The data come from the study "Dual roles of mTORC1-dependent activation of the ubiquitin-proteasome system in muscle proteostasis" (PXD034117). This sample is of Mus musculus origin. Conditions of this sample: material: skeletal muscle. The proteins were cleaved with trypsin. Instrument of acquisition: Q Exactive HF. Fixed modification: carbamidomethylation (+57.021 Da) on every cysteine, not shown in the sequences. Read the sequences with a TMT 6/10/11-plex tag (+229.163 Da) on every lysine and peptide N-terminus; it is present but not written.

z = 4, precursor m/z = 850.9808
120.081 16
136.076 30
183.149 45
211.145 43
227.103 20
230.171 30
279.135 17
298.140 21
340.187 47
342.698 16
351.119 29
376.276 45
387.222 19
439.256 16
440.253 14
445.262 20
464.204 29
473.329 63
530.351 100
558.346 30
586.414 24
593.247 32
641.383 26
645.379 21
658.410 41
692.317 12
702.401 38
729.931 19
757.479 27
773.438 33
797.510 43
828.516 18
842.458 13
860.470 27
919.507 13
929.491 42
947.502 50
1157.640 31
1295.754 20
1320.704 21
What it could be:
- GSALSGASSPLYPLEVSFLPEAGLAVQGPK | 99%
Precursor error: +7.2 ppm | Backbone bonds with an ion: 16 of 29 | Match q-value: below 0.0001 | Protein: Nascent polypeptide-associated complex subunit alpha, muscle-specific form (Naca, P70670) | Observed mass: 3399.894 Da
Peak annotations:
imm. F	120.081
imm. Y	136.076
PL-28 internal	183.149
PL internal	211.145
PE internal	227.103
whole tag	230.171
PEA internal	298.140
PLE internal	340.187
y1	376.276
PLEV internal	439.256
b3	445.262
y2	473.329
y3	530.351
b4	558.346
y4-17	641.383
b5	645.379
y4	658.410
b6	702.401
y5	757.479
b7	773.438
y6	828.516
b8-18	842.458
b8	860.470
a9	919.507
b9-18	929.491
b9	947.502
b11	1157.640
y11	1295.754
b12	1320.704